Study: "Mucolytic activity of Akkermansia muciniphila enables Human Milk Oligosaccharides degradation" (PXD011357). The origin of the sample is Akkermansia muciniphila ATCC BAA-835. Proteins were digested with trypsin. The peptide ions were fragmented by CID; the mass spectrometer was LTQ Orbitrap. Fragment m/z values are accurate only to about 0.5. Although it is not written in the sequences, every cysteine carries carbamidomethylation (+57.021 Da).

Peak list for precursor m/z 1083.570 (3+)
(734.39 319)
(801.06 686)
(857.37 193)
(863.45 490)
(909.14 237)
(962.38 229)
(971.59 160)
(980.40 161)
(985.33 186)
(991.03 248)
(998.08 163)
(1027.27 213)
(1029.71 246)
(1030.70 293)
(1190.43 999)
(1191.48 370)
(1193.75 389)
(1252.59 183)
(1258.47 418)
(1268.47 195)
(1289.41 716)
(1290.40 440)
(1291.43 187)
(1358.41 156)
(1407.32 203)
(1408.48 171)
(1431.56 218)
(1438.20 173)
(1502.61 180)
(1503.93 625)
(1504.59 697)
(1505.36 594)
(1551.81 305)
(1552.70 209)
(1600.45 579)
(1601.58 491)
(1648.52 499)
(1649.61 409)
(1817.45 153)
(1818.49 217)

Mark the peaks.
734.39 [y6+], 863.45 [y7+], 962.38 [y8+], 1190.43 [y10+], 1289.41 [y11+], 1600.45 [y14+], 801.06 [y14++], 909.14 [y16++], 991.03 [y17++], 1252.59 [y23++], 1407.32 [y25++], 1504.59 [y27++], 985.33 [b9+], 1268.47 [b12+], 1431.56 [b13+], 1648.52 [b15+], 980.40 [b18++], 1029.71 [b19++], 1193.75 [b22++], 1258.47 [b23++], 1358.41 [b25++], 1438.20 [b26++], 1502.61 [b27++], 1551.81 [b28++], 971.59 [b18-H2O++], 1191.48 [y10+ isotope], 1290.40 [y11+ isotope], 1601.58 [y14+ isotope], 1649.61 [b15+ isotope]

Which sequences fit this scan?
IKPPYFPAAIGLYGCPTIVNNVESLCQVK
Confidence: very strong
Runners-up: none

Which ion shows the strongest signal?
The ion y10+ accounts for m/z 1190.43: the last 10 residues (NNVESLCQVK), charge 1+.